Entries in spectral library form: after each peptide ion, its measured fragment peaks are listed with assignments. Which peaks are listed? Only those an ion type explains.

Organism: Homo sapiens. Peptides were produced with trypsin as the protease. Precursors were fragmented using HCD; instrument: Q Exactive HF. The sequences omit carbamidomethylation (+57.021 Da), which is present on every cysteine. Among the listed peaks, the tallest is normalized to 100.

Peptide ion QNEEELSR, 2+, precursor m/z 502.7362
84.04/51 immonium E-H2O
86.10/51 immonium L/I
87.06/4 immonium N
101.07/25 a1+
102.06/34 immonium E
112.09/5 immonium R-NH3
158.09/6 y1-NH3+
175.12/36 y1+
225.10/14 b2-H2O+
226.08/29 b2-NH3+
243.11/9 b2+
245.13/8 y2-NH3+
262.15/45 y2+
354.14/6 b3-H2O+
355.13/15 b3-NH3+
375.24/48 y3+
484.17/4 b4-NH3+
486.27/17 y4-H2O+
493.73/100 parent-H2O++
613.21/3 b5-NH3+
615.31/10 y5-H2O+
633.32/47 y5+
744.35/13 y6-H2O+
762.36/41 y6+
859.38/4 y7-NH3+
876.41/14 y7+
Confidence: 99%

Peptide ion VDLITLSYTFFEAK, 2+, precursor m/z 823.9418
120.08/22 immonium F
129.10/13 y1-H2O+
130.09/4 y1-NH3+
136.08/10 immonium Y
147.11/11 y1+
187.11/13 a2+
187.14/6 int IT-CO
197.13/7 int IT-H2O
199.18/18 int LI-CO
201.12/38 y2-NH3+
215.10/41 b2+
215.14/14 int IT
218.15/16 y2+
227.18/5 int LI
229.12/58 int DL
249.12/4 int TF
277.12/4 int FE
300.19/9 a3+
328.19/100 b3+
342.20/8 int DLI
352.15/4 int SYT
413.28/9 a4+
441.27/7 b4+
443.25/5 int DLIT
494.26/23 y4+
524.31/14 b5-H2O+
525.23/4 int TFFE
542.32/10 b5+
637.39/4 b6-H2O+
641.33/20 y5+
742.37/21 y6+
905.44/25 y7+
992.47/61 y8+
1105.56/33 y9+
1188.59/6 y10-H2O+
1206.61/92 y10+
1432.79/4 y12+
Confidence: 99%

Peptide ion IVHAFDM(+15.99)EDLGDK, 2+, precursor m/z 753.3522
110.07/69 immonium H
120.08/8 immonium F
129.10/75 y1-H2O+
130.09/15 y1-NH3+
143.12/6 int LG-CO
147.11/30 y1+
171.11/6 int LG
181.11/10 int HA-CO
185.16/24 a2+
209.10/32 int HA
213.16/8 b2+
237.13/8 int VH
262.14/6 y2+
308.17/5 int VHA
319.16/17 y3+
332.21/6 b3-H2O+
350.22/53 b3+
393.26/5 a4+
421.25/17 b4+
432.25/35 y4+
471.20/7 int HAFD
547.27/7 y5+
568.32/5 b5+
615.27/50 y11-CH4SO++
638.27/7 y11-H2O++
647.27/100 y11++
696.81/13 y12++
721.35/23 parent-CH4SO++
759.35/7 y7-CH4SO+
823.35/12 y7+
874.38/9 y8-CH4SO+
938.38/14 y8+
1021.45/32 y9-CH4SO+
1074.46/12 b9+
1085.44/41 y9+
1092.49/33 y10-CH4SO+
1123.54/6 b10-CH4SO+
1156.48/43 y10+
Confidence: 99%